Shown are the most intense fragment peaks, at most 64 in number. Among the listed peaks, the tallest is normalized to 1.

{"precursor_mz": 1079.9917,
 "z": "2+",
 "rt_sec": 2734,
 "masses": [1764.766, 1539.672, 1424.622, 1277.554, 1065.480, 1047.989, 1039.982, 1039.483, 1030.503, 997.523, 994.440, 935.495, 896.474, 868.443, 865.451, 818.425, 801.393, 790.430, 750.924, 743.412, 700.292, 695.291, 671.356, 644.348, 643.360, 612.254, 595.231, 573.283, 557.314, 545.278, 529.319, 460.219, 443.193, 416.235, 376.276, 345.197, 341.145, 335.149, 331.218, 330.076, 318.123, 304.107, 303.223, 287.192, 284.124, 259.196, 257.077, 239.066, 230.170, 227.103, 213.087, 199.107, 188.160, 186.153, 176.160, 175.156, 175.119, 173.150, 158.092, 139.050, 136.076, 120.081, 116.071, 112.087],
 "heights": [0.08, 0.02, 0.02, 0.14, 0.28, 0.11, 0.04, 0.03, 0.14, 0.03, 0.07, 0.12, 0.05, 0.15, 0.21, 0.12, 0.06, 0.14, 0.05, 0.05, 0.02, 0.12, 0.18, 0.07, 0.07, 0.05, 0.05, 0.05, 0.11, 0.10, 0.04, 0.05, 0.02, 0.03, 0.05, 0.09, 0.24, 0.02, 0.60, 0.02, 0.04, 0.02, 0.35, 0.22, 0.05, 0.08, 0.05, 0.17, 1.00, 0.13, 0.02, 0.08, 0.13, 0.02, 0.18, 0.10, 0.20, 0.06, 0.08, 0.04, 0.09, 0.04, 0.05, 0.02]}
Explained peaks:
m/z 175.119: y(1)+
m/z 335.149: y(2)+
m/z 612.254: y(4)+
m/z 331.218: b(1)+
m/z 557.314: b(3)+
m/z 671.356: b(4)+
m/z 818.425: b(5)+
m/z 1030.503: b(7)+
m/z 158.092: y(1)-NH3+
m/z 318.123: y(2)-NH3+
m/z 595.231: y(4)-NH3+
m/z 695.291: y(5)-CH4SO+
m/z 994.440: y(8)-CH4SO+
m/z 1065.480: y(9)-CH4SO+
m/z 1277.554: y(11)-CH4SO+
m/z 1424.622: y(12)-CH4SO+
m/z 1764.766: y(15)-CH4SO+
m/z 801.393: b(5)-NH3+
m/z 303.223: a(1)+
m/z 529.319: a(3)+
m/z 643.360: a(4)+
m/z 790.430: a(5)+
m/z 1047.989: prec-CH4SO++
m/z 284.124: int(PDA)
m/z 341.145: int(PEN)
m/z 700.292: int(PENFPD)
m/z 112.087: imm R-NH3
m/z 120.081: imm F
m/z 136.076: imm Y
m/z 230.170: cleaved tag
Putative peptide: [+229.1629]-TPENFPDAGLEM[+15.9949]NYC[+57.0215]R
ID confidence: 99%
Other contenders: none found
Modified residues: a TMT 6/10/11-plex tag on the N-terminus, oxidation on M12 and carbamidomethylation on C15
Chemical formula: C89[13C]4H140N23[15N]O31S2
Mass error: +1.2 ppm
Intensity explained: 64%
Cleavages seen: 8 of 15
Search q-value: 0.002
Protein match: Plasminogen (Plg, P20918)
Measured neutral mass: 2157.969 Da

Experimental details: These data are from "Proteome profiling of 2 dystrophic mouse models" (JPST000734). Organism(s): Mus musculus. The sample: strain: C57BL/6 background; material: tibialis anterior muscle; health: mixed: healthy and Duchenne muscular dystrophy models; time: 16 weeks of age; multiplexed genotypes: wild type, mdx, mdx52 (3 mice each); fraction: IEF fraction 20. Digestion enzyme: trypsin. Instrument = Q Exactive; fragmentation = HCD.